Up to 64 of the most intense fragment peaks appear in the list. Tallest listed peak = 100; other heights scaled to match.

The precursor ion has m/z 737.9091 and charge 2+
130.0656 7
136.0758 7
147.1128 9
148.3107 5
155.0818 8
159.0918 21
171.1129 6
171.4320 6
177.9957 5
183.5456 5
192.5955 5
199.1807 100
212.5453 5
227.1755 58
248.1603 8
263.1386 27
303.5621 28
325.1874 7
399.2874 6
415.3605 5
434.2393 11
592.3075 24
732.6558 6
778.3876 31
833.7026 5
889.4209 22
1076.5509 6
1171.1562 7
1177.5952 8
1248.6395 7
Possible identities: {"LLATGIQWGTWTK": "99%"}
Modified residues: none; Elemental formula: C70H107N17O18; Monoisotopic mass: 1473.7980 Da; Intensity explained: 68%; Bonds covered: 8 of 12; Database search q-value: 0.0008; From protein: Angiopoietin like 5 (ANGPTL5, F6TIT9); Organism: Equus caballus; Measured neutral mass: 1473.804 Da
Peak annotations: y1 at 147.1128, imm W at 159.0918, GI internal at 171.1129, a2 at 199.1807, b2 at 227.1755, y2 at 248.1603, y3 at 434.2393, y5 at 592.3075, y6 at 778.3876, y7-NH3 at 889.4209, y9 at 1076.5509, y10 at 1177.5952, y11 at 1248.6395

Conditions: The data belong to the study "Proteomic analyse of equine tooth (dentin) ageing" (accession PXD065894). Taxonomy: Equus caballus. Experimental condition: material: dentin. The protein sample was treated with trypsin for digestion. The mass spectrometer was Q Exactive HF.